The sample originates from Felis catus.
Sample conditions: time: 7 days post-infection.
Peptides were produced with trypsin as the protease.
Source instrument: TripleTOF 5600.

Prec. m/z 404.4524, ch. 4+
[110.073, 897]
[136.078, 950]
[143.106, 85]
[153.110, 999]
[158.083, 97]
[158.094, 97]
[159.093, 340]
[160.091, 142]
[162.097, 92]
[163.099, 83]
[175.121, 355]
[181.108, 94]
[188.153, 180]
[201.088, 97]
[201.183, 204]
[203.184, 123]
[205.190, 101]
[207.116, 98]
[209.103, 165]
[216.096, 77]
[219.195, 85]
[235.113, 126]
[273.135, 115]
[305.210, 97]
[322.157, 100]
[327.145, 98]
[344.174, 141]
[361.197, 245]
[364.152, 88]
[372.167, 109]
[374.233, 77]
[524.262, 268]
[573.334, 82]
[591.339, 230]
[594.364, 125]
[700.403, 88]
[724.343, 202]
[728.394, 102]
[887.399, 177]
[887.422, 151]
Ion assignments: 175.121: y1, 361.197: y2, 524.262: y3, 724.343: y5, 887.399: y6, 591.339: b3, 728.394: b4, 158.094: y1-NH3, 344.174: y2-NH3, 573.334: b3-H2O, 700.403: a4, 181.108: internal AH-CO, 201.088: internal AE, 209.103: internal AH, 372.167: internal AHY, 110.073: immonium H, 136.078: immonium Y, 159.093: immonium W, 305.210: intact tag
Suggested sequence: (+304.21)-SQAHYAEYWR
P(correct): 99%
Formula: C67[13C]7H103N20[15N]O20
Calculated mass: 1613.7893 Da
Intensity explained: 59%
Source protein: Enoyl-CoA delta isomerase 1 (ECI1, A0ABI7WFY7)
Position in protein: 247-256
Neutral mass: 1613.780 Da
Order not shown by the fragments: S1-A3, A6-E7